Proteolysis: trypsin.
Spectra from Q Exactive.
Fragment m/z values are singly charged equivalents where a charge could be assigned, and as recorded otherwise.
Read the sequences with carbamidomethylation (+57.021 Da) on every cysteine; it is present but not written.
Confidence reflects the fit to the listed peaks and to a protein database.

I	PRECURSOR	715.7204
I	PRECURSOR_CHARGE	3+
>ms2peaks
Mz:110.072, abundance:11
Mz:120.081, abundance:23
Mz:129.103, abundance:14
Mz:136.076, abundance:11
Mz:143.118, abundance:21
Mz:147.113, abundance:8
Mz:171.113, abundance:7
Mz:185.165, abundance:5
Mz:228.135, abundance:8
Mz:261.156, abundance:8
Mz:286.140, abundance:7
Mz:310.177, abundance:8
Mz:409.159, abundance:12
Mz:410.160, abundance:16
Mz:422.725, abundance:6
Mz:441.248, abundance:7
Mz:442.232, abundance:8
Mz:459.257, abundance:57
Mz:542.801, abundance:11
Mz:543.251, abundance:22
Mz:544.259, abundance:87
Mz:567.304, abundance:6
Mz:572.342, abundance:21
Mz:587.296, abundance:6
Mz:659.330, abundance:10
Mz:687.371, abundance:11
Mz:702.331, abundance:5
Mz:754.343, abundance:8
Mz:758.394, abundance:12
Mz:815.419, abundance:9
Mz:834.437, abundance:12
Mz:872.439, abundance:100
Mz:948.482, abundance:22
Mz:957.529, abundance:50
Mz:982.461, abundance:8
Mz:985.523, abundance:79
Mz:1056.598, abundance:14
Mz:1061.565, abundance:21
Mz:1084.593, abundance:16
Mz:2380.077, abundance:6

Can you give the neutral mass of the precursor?
Computed: 2144.139 Da. Method: (m/z − 1.00728) × 3.

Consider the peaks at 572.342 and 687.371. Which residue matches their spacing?
The separation is 115.029, consistent with aspartate (D) at residue mass 115.027.

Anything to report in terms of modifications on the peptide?
No reportable modification.

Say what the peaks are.
147.113 = y1 +K, 261.156 = y2 +N, 459.257 = y4 +PT, 572.342 = y5 +L, 687.371 = y6 +D, 834.437 = y7 +F, 948.482 = y8 +N, 1061.565 = y9 +I, 171.113 = b2 +GI, 286.140 = b3 +D, 659.330 = b6 +VHH, 758.394 = b7 +V, 872.439 = b8 +N, 985.523 = b9 +I, 1084.593 = b10 +V, 542.801 = b10(2+), 129.103 = y1-18, 441.248 = y4-18, 442.232 = y4-17, 143.118 = a2, 957.529 = a9, 1056.598 = a10, 228.135 = internal NI, 110.072 = imm H, 120.081 = imm F

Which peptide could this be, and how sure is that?
GIDVHHVNIVINFDLPTNK - almost certain

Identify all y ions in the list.
y1, y2, y4, y5, y6, y7, y8 and y9.

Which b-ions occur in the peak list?
b2, b3, b6, b7, b8, b9 and b10.

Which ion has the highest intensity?
The peak at m/z 872.439 is b8: the first 8 residues (GIDVHHVN), charge 1+.

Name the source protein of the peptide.
Probable eukaryotic initiation factor 4A (Tb09.160.3270, Q38F76), residues 331 to 349.